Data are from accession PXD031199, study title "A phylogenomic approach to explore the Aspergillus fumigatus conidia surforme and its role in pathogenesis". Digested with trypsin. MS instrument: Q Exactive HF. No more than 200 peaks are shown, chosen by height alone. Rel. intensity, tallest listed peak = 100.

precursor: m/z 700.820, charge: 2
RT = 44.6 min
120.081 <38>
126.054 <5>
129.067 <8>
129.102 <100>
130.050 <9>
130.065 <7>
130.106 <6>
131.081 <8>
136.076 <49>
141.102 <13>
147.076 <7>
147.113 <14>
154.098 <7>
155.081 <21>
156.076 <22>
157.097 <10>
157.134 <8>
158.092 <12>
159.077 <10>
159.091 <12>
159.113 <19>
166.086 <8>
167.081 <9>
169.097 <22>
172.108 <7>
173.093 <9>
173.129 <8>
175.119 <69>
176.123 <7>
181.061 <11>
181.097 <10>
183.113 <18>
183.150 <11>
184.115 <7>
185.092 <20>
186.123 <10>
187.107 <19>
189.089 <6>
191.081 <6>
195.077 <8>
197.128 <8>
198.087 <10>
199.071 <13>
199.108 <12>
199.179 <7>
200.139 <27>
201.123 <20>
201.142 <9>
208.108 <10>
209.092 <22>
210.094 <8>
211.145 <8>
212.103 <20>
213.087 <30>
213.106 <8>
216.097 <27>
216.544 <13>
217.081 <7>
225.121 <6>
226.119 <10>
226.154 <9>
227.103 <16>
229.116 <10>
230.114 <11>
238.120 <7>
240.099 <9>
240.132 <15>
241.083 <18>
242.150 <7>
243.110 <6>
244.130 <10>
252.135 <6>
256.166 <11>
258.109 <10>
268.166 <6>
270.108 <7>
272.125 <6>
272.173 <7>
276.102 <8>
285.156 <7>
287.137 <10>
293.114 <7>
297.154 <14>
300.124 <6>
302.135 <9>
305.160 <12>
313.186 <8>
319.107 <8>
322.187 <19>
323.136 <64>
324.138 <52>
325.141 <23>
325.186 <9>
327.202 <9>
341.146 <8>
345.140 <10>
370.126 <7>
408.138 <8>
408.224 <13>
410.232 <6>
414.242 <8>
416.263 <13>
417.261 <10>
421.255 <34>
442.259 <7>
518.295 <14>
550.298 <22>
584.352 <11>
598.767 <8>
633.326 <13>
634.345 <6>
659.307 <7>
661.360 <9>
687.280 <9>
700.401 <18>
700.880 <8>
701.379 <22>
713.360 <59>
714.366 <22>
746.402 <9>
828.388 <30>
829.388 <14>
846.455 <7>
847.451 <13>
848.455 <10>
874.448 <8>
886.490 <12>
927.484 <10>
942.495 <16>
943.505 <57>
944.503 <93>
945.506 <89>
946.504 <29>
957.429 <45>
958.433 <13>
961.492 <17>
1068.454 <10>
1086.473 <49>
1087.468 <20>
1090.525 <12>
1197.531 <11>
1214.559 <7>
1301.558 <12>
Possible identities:
- VSQEEDYEVFR, probability 99%
Modifications: none; Chemical formula: C61H89N15O23; Bonds covered: 10 of 10; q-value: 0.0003; Neutral mass: 1399.625 Da; Peptide ends: one end was not made by the enzyme; Order not shown by the fragments: none
Fragment ions: imm F = 120.081 | imm Y = 136.076 | y1-NH3 = 158.092 | a2 = 159.113 | b2-H2O = 169.097 | y1 = 175.119 | y1 13C = 176.123 | b2 = 187.107 | b3-H2O = 297.154 | y2-NH3 = 305.160 | y2 = 322.187 | SQE internal = 345.140 | EDY internal = 408.138 | y3 = 421.255 | y4 = 550.298 | y9-H2O 2+ = 598.767 | y5 = 713.360 | y5 13C = 714.366 | y6 = 828.388 | y6 13C = 829.388 | y7 = 957.429 | y7 13C = 958.433 | y8-H2O = 1068.454 | y8 = 1086.473 | y8 13C = 1087.468 | y10 = 1301.558